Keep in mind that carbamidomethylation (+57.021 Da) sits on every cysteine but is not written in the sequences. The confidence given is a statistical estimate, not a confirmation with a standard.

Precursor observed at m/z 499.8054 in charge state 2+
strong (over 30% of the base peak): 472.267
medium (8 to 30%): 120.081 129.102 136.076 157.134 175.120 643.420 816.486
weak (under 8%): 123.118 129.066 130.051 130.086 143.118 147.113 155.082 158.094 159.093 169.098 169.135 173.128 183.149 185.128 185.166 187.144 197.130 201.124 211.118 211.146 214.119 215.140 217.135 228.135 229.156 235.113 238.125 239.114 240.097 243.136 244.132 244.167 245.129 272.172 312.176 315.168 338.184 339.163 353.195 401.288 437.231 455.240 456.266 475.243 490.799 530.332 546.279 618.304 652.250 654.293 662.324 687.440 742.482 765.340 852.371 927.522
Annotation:
175.120 → y1 +R
401.288 → y3 +LL
530.332 → y4 +E
643.420 → y5 +I
742.482 → y6 +V
158.094 → y1-NH3
239.114 → b2-H2O
240.097 → b2-NH3
338.184 → b3-H2O
339.163 → b3-NH3
490.799 → p-H2O^2
Peptide: QQVIELLR
How sure: 50%
Next best: QQVLELLR, probability 50%

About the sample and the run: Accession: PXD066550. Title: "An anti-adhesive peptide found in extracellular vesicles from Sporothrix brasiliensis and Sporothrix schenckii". Taxon: Sporothrix sp. EVs lyophilized, bead-lysed in 8 M urea, reduced (DTT), alkylated (iodoacetamide), trypsin-digested, stage-tip desalted; nanoLC C18 90-min gradient on Orbitrap Exploris 480, DDA with HCD. The protease here was trypsin. These are HCD spectra acquired on Orbitrap Exploris 480.